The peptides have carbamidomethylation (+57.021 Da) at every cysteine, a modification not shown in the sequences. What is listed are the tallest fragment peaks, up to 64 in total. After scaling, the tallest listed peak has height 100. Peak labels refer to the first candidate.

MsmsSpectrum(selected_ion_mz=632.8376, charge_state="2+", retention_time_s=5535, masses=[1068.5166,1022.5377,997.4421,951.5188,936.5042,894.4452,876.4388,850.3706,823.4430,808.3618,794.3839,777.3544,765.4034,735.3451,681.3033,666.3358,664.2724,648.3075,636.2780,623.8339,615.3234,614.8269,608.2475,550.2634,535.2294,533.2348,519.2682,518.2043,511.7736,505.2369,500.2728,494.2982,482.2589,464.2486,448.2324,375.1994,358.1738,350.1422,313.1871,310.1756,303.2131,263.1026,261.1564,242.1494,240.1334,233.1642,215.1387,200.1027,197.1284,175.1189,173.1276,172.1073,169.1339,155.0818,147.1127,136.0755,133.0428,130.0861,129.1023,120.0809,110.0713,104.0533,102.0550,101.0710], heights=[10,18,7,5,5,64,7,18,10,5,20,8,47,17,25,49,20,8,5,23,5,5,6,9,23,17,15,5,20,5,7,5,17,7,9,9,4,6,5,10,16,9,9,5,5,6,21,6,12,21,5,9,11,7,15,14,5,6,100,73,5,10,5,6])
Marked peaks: 175.1189 = y1 | 448.2324 = y3 | 519.2682 = y4 | 666.3358 = y5 | 765.4034 = y6 | 894.4452 = y7 | 1022.5377 = y8 | 511.7736 = y8^2 | 500.2728 = b4 | 876.4388 = y7-H2O | 482.2589 = b4-H2O | 102.0550 = a1 | 215.1387 = a2 | 623.8339 = prec-H2O^2 | 120.0809 = imm F
Possible sequences:
* ELKEVFASWR (very high)
PTMs: none | Monoisotopic mass: 1263.6612 Da | Bond coverage: 7 of 9 | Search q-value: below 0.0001 | Measured neutral mass: 1263.661 Da

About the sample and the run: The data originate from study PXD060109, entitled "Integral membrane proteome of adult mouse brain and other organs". The biological source of the sample is Mus musculus. Sample details: genotype: wild type; material: forebrain; extract: integral membrane fraction (carbonate-extracted); time: adult. The proteins underwent trypsin digestion.